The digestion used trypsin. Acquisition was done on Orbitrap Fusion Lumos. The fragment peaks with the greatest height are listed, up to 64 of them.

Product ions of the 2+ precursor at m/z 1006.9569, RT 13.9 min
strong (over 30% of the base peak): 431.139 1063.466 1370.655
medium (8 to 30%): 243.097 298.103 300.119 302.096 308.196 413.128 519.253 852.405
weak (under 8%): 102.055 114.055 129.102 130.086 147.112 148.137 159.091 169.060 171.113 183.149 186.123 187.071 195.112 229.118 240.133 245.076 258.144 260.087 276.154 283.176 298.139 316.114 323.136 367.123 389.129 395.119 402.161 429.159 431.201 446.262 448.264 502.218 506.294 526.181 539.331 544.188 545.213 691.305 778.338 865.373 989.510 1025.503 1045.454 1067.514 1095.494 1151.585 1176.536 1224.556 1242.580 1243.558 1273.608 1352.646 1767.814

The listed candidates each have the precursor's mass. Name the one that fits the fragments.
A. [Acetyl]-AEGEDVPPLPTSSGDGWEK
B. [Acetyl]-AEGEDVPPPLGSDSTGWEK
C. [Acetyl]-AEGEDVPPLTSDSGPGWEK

Choose A, [Acetyl]-AEGEDVPPLPTSSGDGWEK. Compare the matched b and y ions: 15 for A, 11 for B and 12 for C.

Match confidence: very high
Marked peaks: y1 (147.112), y2 (276.154), y4 (519.253), y6 (691.305), y7 (778.338), y8 (865.373), y10 (1063.466), y11 (1176.536), y12 (1273.608), y13 (1370.655), b1 (114.055), b2 (243.097), b3 (300.119), b4 (429.159), b5 (544.188), y1-H2O (129.102), y1-NH3 (130.086), y2-H2O (258.144), y10-H2O (1045.454), y13-H2O (1352.646), b5-H2O (526.181), internal EG-H2O (169.060), internal EG (187.071), internal PP (195.112), internal ED (245.076), internal SGD (260.087), internal EGE-H2O (298.103), internal GED (302.096), internal PPL (308.196), internal EGE (316.114), internal EGED (431.139), internal PPLPT (506.294), immonium E (102.055), immonium W (159.091)